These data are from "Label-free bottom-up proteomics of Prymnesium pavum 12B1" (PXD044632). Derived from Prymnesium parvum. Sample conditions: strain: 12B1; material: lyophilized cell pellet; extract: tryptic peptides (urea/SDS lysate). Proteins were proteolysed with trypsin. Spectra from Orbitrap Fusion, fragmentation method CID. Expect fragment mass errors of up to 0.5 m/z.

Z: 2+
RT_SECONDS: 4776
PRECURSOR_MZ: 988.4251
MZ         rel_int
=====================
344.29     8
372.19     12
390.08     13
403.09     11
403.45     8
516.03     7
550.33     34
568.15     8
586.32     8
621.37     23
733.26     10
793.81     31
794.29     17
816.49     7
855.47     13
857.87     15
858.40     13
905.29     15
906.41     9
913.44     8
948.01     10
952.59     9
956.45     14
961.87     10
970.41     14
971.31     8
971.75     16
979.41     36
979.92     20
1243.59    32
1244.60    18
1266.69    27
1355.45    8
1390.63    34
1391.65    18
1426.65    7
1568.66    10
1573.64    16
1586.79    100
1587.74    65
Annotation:
y3 403.09
y4 550.33
y5 621.37
y7 855.47
y11 1243.59
y12 1390.63
y14 1586.79
y14²⁺ 793.81
y15²⁺ 857.87
b3 390.08
b5 586.32
b6 733.26
b8 905.29
b12 1355.45
b13 1426.65
b14 1573.64
y14-H2O 1568.66
b3-H2O 372.19
b5-H2O 568.15
prec-H2O²⁺ 979.41
b8 13C 906.41
y11 13C 1244.60
y12 13C 1391.65
y14 13C 1587.74
Top hit: C[+57.0215]TQPVM[+15.9949]GDSESFAFVER
Reliability: 99%
Molecular formula: C83H126N22O30S2; Theoretical neutral mass: 1974.8452 Da; Mass error: -4.8 ppm; Intensity explained: 74%; Bond coverage: 9 of 16; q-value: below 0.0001; Protein match: Amine oxidase (AB1Y20_009129, A0AB34JZH2); Order not fixed by the main ion series: C1-T2, P4-V5, G7-D8, S9-E10, S11-F12, V15-R17